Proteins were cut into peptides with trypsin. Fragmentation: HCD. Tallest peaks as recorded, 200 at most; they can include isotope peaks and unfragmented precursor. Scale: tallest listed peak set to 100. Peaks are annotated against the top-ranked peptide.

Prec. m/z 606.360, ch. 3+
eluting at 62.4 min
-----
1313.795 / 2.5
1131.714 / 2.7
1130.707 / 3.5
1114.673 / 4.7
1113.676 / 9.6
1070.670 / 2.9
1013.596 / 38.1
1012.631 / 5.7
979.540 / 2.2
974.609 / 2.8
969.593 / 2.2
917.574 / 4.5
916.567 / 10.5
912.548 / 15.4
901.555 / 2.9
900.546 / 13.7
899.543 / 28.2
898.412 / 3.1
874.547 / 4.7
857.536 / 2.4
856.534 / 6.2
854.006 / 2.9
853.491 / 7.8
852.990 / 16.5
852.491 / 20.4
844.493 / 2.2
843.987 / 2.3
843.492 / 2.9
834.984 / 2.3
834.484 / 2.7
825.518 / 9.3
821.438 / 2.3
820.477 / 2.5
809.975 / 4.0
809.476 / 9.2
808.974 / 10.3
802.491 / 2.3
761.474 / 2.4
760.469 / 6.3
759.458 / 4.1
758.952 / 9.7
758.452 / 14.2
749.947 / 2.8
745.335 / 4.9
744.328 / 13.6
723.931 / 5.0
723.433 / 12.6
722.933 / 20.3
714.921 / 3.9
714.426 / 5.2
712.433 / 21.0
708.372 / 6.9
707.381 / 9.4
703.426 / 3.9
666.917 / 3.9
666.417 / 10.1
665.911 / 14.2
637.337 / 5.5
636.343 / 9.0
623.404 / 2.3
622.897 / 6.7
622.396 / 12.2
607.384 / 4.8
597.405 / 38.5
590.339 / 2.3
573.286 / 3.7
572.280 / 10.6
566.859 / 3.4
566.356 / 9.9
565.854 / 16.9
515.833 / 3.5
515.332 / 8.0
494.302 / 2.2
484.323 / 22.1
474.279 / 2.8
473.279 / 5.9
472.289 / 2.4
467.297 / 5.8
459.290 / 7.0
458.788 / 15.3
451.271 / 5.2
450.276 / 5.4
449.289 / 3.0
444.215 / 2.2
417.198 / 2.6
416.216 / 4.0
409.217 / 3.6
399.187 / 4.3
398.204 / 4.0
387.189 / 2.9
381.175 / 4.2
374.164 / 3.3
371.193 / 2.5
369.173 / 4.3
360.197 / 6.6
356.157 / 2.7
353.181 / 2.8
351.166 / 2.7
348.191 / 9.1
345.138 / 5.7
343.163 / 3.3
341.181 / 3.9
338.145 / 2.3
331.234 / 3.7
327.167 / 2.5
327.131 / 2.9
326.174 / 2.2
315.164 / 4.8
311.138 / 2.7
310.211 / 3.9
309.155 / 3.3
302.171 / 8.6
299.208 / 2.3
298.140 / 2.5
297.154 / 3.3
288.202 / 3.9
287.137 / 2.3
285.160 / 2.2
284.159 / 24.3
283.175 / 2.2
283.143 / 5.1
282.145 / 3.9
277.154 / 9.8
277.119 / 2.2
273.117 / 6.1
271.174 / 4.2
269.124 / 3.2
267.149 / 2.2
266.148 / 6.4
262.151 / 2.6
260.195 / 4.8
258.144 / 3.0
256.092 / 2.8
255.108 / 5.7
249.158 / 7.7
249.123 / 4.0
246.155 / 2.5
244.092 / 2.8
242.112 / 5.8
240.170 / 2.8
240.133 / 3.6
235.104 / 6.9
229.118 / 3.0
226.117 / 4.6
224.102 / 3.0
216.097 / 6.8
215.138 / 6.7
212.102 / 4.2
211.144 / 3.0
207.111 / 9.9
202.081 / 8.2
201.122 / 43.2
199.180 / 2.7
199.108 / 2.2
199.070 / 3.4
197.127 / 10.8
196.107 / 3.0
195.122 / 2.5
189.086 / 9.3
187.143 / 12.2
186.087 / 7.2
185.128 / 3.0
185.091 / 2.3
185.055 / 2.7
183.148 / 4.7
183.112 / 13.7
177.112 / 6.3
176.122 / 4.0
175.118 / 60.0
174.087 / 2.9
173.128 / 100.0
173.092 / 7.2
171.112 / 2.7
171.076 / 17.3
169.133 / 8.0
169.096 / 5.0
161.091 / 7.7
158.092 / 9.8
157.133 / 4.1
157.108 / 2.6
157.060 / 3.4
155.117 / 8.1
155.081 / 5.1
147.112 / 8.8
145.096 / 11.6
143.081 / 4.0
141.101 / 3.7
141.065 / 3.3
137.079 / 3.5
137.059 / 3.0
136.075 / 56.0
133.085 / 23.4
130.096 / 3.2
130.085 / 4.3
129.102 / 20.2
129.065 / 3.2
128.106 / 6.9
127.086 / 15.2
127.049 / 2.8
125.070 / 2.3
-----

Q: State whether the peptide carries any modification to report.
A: No, nothing to report.

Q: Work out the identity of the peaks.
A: y1 +R = 175.118; y2 +L = 288.202; y7 = 916.567; y7++ = 458.788; y8++ +L = 515.332; y9 +T = 1130.707; y9++ = 565.854; y10++ +L = 622.396; y11++ +S = 665.911; y12++ +N = 722.933; y13++ +A = 758.452; y14++ +T = 808.974; y15++ +S = 852.491; b2 +IS = 201.122; b3 +T = 302.171; y1-H2O = 157.108; y1-NH3 = 158.092; y2-NH3 = 271.174; y4-NH3 = 590.339; y5-NH3 = 703.426; y6-NH3 = 802.491; y7-NH3 = 899.543; y7-NH3++ = 450.276; y8-NH3 = 1012.631; y9-NH3 = 1113.676; y11-NH3 = 1313.795; y12-NH3++ = 714.426; y15-H2O++ = 843.492; b2-H2O = 183.112; b3-H2O = 284.159; a2 = 173.128; int(TA-CO) = 145.096; int(TA-H2O) = 155.081; int(ST-CO) = 161.091; int(PV-CO) = 169.133; int(ST-H2O) = 171.076; int(TA) = 173.092; int(NS-CO) = 174.087; int(LP-CO) = 183.148; int(AN) = 186.087; int(LT-CO) = 187.143; int(ST) = 189.086; int(PV) = 197.127; int(NS) = 202.081; int(LP) = 211.144; int(LT) = 215.138; int(YL-CO) = 249.158; int(ANS-H2O) = 255.108; int(ANS) = 273.117; int(YL) = 277.154; int(NSL-H2O) = 297.154; int(LPV) = 310.211; int(NSL) = 315.164; int(STAN) = 374.164; imm(Y) = 136.075; imm(Y) isotope = 137.079; y1 isotope = 176.122; b3-H2O isotope = 285.160; y7++ isotope = 459.290; y8++ isotope = 515.833; y9++ isotope = 566.356; y9++ 2nd isotope = 566.859; y10++ isotope = 622.897; y10++ 2nd isotope = 623.404; y11++ isotope = 666.417; y11++ 2nd isotope = 666.917; y12-NH3++ isotope = 714.921; y12++ isotope = 723.433; y12++ 2nd isotope = 723.931; y13++ isotope = 758.952; y13++ 2nd isotope = 759.458; y14++ isotope = 809.476; y14++ 2nd isotope = 809.975; y15-H2O++ isotope = 843.987; y15-H2O++ 2nd isotope = 844.493; y15++ isotope = 852.990; y15++ 2nd isotope = 853.491; y7-NH3 isotope = 900.546; y7-NH3 2nd isotope = 901.555; y7 isotope = 917.574; y9-NH3 isotope = 1114.673; y9 isotope = 1131.714

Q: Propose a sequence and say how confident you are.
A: ISTANSLTLPVLRYLR - 99%

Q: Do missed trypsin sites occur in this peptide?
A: Cleavage was missed after R13, for a total of 1.